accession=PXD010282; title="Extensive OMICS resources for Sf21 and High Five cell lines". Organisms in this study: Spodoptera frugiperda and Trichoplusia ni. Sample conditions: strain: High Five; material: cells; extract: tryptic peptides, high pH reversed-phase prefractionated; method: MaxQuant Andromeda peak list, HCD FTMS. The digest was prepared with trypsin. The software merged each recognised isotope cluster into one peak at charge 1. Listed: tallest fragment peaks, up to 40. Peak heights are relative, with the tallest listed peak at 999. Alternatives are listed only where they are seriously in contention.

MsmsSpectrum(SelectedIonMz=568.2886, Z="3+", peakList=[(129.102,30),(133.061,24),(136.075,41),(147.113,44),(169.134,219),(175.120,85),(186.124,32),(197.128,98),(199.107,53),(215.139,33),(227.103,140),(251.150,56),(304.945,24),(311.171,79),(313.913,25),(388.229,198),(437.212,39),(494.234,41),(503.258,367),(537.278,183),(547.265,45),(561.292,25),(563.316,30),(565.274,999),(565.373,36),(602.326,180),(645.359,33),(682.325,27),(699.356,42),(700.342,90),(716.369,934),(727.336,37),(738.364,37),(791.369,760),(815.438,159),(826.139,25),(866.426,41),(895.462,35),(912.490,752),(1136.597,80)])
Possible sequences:
* HLADGAPEPVNVDAAAR 99%
Mods: none | Molecular formula: C72H115N23O25 | Monoisotopic mass: 1701.8434 Da | Matched intensity: 88% | Bond coverage: 11 of 16 | Species: Trichoplusia ni | Residues whose order the peaks leave open: H1-L2, A3-D4, P7-E8
Assignments:
175.120 y1
388.229 y4
503.258 y5
602.326 y6
716.369 y7
815.438 y8
912.490 y9
251.150 b2
437.212 b4
494.234 b5
565.274 b6
791.369 b8
895.462 y9-NH3
547.265 b6-H2O
537.278 a6
169.134 PV-CO internal
197.128 PV internal
199.107 PE-CO internal
227.103 PE internal
311.171 PVN internal